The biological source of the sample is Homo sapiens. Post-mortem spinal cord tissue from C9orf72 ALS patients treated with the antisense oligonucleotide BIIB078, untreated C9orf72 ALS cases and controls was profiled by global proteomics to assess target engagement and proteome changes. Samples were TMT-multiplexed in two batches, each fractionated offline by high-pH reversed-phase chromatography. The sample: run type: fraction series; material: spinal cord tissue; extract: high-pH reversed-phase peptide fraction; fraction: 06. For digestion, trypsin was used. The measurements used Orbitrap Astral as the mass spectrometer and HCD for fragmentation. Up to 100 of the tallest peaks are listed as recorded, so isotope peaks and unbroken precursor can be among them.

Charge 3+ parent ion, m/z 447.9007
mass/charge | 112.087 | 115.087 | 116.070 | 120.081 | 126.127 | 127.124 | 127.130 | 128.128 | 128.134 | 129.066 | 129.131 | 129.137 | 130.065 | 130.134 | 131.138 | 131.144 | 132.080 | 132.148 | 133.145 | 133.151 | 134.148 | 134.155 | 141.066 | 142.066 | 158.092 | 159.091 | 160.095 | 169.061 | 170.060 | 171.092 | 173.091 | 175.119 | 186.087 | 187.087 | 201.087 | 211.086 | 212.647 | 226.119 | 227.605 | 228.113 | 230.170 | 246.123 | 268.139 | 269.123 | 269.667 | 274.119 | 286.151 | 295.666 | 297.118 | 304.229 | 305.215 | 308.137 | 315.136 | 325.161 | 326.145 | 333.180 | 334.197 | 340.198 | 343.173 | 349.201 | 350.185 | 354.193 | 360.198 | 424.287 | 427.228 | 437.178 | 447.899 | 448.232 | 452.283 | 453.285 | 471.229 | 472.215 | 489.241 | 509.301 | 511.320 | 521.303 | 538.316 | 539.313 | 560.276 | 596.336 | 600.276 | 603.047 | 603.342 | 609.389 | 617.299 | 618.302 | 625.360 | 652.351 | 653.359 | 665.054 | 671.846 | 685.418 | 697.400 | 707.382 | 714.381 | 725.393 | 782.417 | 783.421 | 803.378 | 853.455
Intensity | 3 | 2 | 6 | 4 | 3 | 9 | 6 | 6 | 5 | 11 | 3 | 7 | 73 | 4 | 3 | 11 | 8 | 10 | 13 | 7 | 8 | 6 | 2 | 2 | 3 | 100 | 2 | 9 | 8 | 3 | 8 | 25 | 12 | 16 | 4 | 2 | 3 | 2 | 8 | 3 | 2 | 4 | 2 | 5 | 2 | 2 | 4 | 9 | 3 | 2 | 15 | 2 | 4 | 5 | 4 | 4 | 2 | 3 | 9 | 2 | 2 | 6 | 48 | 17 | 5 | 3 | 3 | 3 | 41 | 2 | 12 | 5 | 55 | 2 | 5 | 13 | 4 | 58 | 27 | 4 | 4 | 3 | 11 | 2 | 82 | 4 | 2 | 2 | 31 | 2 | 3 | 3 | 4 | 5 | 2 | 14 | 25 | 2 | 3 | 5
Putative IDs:
* (tmtpro)-FSWGAEGQR	99%
Molecular formula: C54[13C]7H89N15[15N]2O17 | Monoisotopic mass: 1340.6798 Da | Matched intensity: 72% | Protein: Myelin basic protein (MBP, P02686) | Protein positions: 248-256 | Precursor neutral mass: 1340.680 Da
Fragment assignments: 112.087 imm R-NH3; 120.081 imm F; 126.127 reporter ion; 127.124 reporter ion; 127.130 reporter ion; 128.128 reporter ion; 128.134 reporter ion; 129.066 int(GA); 129.131 reporter ion; 129.137 reporter ion; 130.134 reporter ion; 131.138 reporter ion; 131.144 reporter ion; 132.148 reporter ion; 133.145 reporter ion; 133.151 reporter ion; 134.148 reporter ion; 134.155 reporter ion; 158.092 y1-NH3; 159.091 imm W; 160.095 imm W isotope; 173.091 int(AE-CO); 175.119 y1; 186.087 int(GQ); 201.087 int(AE); 246.123 int(SW-CO); 274.119 int(SW); 286.151 y2-NH3; 305.215 whole tag; 343.173 y3-NH3; 360.198 y3; 424.287 a1; 447.899 precursor^3+; 448.232 precursor^3+ isotope; 452.283 b1; 453.285 b1 isotope; 471.229 y4-H2O; 472.215 y4-NH3; 489.241 y4; 511.320 a2; 521.303 b2-H2O; 539.313 b2; 560.276 y5; 600.276 y6-NH3; 617.299 y6; 618.302 y6 isotope; 697.400 a3; 707.382 b3-H2O; 725.393 b3; 782.417 b4; 783.421 b4 isotope; 803.378 y7; 853.455 b5